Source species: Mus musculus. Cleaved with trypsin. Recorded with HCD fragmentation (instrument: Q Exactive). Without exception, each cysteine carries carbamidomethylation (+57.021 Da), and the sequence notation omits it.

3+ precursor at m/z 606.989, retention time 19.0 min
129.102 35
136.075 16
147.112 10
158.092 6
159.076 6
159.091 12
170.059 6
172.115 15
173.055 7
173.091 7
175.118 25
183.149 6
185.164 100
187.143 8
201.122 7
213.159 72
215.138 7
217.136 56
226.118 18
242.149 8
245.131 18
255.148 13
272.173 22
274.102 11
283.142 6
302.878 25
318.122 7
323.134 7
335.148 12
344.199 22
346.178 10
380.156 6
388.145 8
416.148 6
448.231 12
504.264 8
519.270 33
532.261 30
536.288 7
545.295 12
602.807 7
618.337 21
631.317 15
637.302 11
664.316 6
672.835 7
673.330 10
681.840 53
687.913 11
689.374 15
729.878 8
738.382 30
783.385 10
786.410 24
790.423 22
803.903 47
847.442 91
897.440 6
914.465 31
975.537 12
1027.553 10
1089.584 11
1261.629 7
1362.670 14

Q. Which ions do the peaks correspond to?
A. 175.118 -> y1 +R; 335.148 -> y2 +C; 448.231 -> y3 +I; 519.270 -> y4 +A; 618.337 -> y5 +V; 689.374 -> y6 +A; 790.423 -> y7 +T; 847.442 -> y8 +G; 975.537 -> y9 +K; 1089.584 -> y10 +N; 545.295 -> y10^2+; 602.807 -> y11^2+ +D; 1261.629 -> y12 +G; 631.317 -> y12^2+; 1362.670 -> y13 +T; 681.840 -> y13^2+; 738.382 -> y14^2+ +I; 803.903 -> y15^2+ +M; 213.159 -> b2 +VI; 344.199 -> b3 +M; 158.092 -> y1-17; 318.122 -> y2-17; 536.288 -> y10-18^2+; 672.835 -> y13-18^2+; 673.330 -> y13-17^2+; 185.164 -> a2; 159.076 -> internal TG; 173.055 -> internal GD; 173.091 -> internal TA; 187.143 -> internal IT-28; 215.138 -> internal IT; 217.136 -> internal IM-28; 242.149 -> internal AVA; 245.131 -> internal IM; 274.102 -> internal TGD; 346.178 -> internal MIT; 388.145 -> internal TGDN

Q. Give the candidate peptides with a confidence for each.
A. VIMITGDNKGTAVAICR
P(correct): 99%

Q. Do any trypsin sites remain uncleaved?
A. The number of missed sites is 1: after K9.

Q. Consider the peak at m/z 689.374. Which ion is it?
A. m/z: 689.374 | Ion: y6 | Description: the last 6 residues (AVAICR), charge 1+